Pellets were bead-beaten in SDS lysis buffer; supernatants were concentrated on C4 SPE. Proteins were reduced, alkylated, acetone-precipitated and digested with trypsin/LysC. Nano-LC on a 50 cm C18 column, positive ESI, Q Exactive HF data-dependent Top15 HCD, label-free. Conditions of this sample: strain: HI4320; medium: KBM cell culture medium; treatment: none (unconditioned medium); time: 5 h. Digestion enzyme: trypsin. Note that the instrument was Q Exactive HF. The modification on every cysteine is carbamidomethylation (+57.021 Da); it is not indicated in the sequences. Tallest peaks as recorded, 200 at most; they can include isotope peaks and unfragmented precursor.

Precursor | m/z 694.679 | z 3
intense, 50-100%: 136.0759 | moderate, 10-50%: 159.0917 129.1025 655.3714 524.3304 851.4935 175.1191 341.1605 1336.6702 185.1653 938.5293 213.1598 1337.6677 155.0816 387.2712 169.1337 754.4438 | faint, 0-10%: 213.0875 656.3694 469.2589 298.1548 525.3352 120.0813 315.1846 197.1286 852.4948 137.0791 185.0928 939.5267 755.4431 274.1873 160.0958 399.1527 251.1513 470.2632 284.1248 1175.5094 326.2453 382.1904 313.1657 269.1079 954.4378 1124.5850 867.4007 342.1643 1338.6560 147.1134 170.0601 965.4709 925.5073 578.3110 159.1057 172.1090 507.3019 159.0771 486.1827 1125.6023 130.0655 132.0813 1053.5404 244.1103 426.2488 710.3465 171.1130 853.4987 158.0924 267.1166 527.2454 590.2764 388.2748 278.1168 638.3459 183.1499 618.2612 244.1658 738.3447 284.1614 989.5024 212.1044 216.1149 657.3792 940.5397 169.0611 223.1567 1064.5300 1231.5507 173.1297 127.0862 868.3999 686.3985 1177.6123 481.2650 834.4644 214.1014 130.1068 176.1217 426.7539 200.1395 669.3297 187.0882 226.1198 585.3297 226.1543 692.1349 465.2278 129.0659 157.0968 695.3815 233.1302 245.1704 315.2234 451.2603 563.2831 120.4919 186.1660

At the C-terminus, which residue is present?
R = arginine.

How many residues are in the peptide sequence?
19 residues in total.

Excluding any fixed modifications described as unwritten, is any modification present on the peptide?
No, none.

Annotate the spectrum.
127.0862 internal-PG-CO, 136.0759 Y immonium, 137.0791 Y immonium iso1, 155.0816 internal-PG, 157.0968 internal-SP-CO, 158.0924 y1-NH3, 159.0917 W immonium, 160.0958 W immonium iso1, 169.1337 internal-PV-CO, 175.1191 y1, 176.1217 y1 iso1, 185.0928 internal-SP, 185.1653 internal-LV-CO, 197.1286 internal-PV, 213.0875 internal-PD, 213.1598 internal-LV, 216.1149 internal-GW-CO, 223.1567 internal-HL-CO, 226.1543 internal-KP, 244.1103 internal-GW, 251.1513 internal-HL, 269.1079 internal-MH, 274.1873 y2, 278.1168 b3, 284.1248 internal-PDA, 284.1614 internal-SPV, 315.1846 internal-WK, 341.1605 internal-PGW, 342.1643 internal-PGW iso1, 382.1904 internal-MHL, 387.2712 y3, 388.2748 y3 iso1, 399.1527 internal-PDAD, 426.2488 y7++, 426.7539 y7++ iso1, 465.2278 internal-PVMH, 469.2589 internal-PGWK, 470.2632 internal-PGWK iso1, 486.1827 internal-PDADS, 507.3019 y4-NH3, 524.3304 y4, 525.3352 y4 iso1, 578.3110 internal-PVMHL, 590.2764 a6, 618.2612 b6, 638.3459 y5-NH3, 655.3714 y5, 656.3694 y5 iso1, 754.4438 y6, 755.4431 y6 iso1, 834.4644 y7-NH3, 851.4935 y7, 852.4948 y7 iso1, 853.4987 y7 iso2, 938.5293 y8, 939.5267 y8 iso1, 1053.5404 y9, 1124.5850 y10, 1231.5507 b12, 1336.6702 y12, 1337.6677 y12 iso1

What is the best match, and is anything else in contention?
* GGYPGWKPDADSPVMHLVR [almost certain]

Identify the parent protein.
Cytosol non-specific dipeptidase (pepD, B4EUU6, Proteus mirabilis), residues 394 to 412.

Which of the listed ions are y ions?
y1, y2, y3, y4, y5, y6, y7, y8, y9, y10 and y12.